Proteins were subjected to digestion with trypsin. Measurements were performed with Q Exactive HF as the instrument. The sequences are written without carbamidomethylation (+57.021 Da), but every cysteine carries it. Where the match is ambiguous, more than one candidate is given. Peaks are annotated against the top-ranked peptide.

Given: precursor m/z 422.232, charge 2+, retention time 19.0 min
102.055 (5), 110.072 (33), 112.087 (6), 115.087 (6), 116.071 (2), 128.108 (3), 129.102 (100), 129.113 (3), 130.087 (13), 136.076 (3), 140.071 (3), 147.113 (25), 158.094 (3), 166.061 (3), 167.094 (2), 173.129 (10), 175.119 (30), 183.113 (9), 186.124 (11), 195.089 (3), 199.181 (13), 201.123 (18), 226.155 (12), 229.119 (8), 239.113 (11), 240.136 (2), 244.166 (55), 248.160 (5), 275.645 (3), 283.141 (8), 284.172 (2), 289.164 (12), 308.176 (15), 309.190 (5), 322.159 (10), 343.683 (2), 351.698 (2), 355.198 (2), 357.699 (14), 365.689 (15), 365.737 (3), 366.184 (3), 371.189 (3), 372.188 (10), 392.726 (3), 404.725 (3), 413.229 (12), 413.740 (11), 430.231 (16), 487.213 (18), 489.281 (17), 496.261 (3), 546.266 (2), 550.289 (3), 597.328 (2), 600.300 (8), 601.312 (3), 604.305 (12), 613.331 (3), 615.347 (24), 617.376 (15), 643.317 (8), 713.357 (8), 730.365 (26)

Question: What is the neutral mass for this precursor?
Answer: 842.449 Da, calculated as (m/z − 1.00728) × 2.

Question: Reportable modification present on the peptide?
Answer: No.

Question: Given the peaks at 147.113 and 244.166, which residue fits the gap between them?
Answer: Subtraction gives 97.053, which matches the residue mass of proline (P) (97.053).

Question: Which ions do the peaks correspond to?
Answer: 147.113 -> y1 +K, 244.166 -> y2 +P, 430.231 -> y4 +GE, 615.347 -> y6 +GK, 308.176 -> y6^2, 365.689 -> y7^2 +D, 229.119 -> b2 +LD, 600.300 -> b6, 129.102 -> y1-H2O, 130.087 -> y1-NH3, 226.155 -> y2-H2O, 355.198 -> y3-H2O, 201.123 -> a2, 413.229 -> parent-H2O^2, 372.188 -> int GKGE, 102.055 -> immonium E

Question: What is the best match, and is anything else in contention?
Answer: LDGKGEPK, probability 99%